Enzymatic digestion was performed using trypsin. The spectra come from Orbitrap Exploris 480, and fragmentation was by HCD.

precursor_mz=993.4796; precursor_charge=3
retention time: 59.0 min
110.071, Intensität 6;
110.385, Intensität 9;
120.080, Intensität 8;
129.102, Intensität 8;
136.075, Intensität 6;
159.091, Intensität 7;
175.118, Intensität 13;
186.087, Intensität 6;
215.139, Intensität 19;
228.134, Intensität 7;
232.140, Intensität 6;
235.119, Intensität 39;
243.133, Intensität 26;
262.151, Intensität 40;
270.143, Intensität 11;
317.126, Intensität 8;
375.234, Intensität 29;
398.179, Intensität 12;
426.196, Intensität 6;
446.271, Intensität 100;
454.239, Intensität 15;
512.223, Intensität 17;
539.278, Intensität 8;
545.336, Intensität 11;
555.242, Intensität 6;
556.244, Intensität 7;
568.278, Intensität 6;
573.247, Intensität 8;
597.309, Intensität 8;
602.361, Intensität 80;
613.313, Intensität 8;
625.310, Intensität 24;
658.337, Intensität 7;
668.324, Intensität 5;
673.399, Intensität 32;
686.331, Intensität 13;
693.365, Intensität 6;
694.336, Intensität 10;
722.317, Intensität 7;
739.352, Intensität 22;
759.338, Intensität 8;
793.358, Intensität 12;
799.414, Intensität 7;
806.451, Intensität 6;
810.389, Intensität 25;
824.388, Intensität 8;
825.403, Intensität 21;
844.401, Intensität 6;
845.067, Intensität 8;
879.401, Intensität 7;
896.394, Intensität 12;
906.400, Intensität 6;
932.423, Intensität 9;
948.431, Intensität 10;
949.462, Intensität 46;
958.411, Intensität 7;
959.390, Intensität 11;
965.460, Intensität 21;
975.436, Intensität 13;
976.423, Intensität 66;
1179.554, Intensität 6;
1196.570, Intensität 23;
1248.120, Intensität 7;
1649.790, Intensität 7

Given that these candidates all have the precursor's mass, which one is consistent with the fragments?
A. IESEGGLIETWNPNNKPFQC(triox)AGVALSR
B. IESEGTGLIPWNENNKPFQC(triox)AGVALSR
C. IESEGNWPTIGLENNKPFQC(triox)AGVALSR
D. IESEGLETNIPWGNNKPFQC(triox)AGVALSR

IESEGGLIETWNPNNKPFQC(triox)AGVALSR, option A. Matching b and y ions: 15 for A, 10 for B, 10 for C and 10 for D.

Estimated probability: 0.90
Assigned peaks: Imm-F at 120.08; Imm-W at 159.09; y1 at 175.12; a2 at 215.14; int(GGL) at 228.13; b2 at 243.13; y2 at 262.15; y3 at 375.23; int(WNP) at 398.18; y4 at 446.27; int(PNNK) at 454.24; int(WNPN) at 512.22; y5 at 545.34; b6-18 at 555.24; b6 at 573.25; y6 at 602.36; a7 at 658.34; b7-18 at 668.32; y7 at 673.40; b7 at 686.33; b8 at 799.41; y8 at 824.39; y15^2 at 825.40; y11-17 at 1179.55; y11 at 1196.57; y15 at 1649.79